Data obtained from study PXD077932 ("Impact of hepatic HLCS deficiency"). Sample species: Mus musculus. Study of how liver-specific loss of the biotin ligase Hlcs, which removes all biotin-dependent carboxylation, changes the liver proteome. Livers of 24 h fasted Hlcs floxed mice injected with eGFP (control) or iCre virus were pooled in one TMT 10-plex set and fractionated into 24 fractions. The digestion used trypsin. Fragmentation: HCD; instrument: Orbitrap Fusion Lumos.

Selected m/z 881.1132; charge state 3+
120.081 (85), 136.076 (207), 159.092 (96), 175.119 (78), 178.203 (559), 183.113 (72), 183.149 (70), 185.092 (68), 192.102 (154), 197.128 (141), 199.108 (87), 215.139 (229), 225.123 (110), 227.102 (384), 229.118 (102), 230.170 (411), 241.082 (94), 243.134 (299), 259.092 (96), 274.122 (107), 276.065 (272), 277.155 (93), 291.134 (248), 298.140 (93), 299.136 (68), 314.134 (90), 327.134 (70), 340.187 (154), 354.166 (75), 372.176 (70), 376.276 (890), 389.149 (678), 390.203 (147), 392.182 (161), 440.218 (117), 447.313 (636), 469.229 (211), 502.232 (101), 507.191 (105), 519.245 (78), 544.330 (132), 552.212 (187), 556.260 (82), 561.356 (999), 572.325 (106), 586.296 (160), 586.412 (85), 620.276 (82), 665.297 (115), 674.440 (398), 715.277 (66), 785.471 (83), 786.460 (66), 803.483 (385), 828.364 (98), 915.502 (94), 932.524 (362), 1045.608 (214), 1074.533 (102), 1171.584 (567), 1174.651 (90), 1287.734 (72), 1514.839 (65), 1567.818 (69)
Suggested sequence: LC(cam)DLYYVNSPELELEELNAK(tmt)
Assignment confidence: firm
Molecular formula: C115[13C]4H186N25[15N]O39S
Precursor mass error: -0.7 ppm
Bond coverage: 14 of 19
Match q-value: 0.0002
Organism: Mus musculus
Neutral mass: 2640.318 Da
What each peak is:
m/z 561.356: y3
m/z 376.276: y1
m/z 389.149: b3
m/z 447.313: y2
m/z 230.170: whole tag
m/z 674.440: y4
m/z 803.483: y5
m/z 227.102: internal PE
m/z 932.524: y6
m/z 243.134: internal EL
m/z 276.065: internal C(cam)D
m/z 215.139: internal EL-CO
m/z 1045.608: y7
m/z 469.229: internal PELE
m/z 136.076: imm(Y)
m/z 552.212: internal C(cam)DLY
m/z 392.182: internal DLY
m/z 340.187: internal PEL
m/z 544.330: y3-NH3
m/z 440.218: internal LYY
m/z 665.297: b5
m/z 225.123: internal EL-H2O
m/z 274.122: b2
m/z 229.118: internal DL
m/z 502.232: b4
m/z 828.364: b6
m/z 259.092: internal EE
m/z 241.082: internal EE-H2O
m/z 915.502: y6-NH3
m/z 277.155: internal LY
m/z 1174.651: y8
m/z 314.134: internal SPE
m/z 199.108: internal PE-CO
m/z 785.471: y5-H2O
m/z 354.166: internal ELE-H2O
m/z 1287.734: y9
m/z 327.134: internal YY
m/z 372.176: internal ELE
m/z 299.136: internal NSP
m/z 185.092: internal SP
m/z 786.460: y5-NH3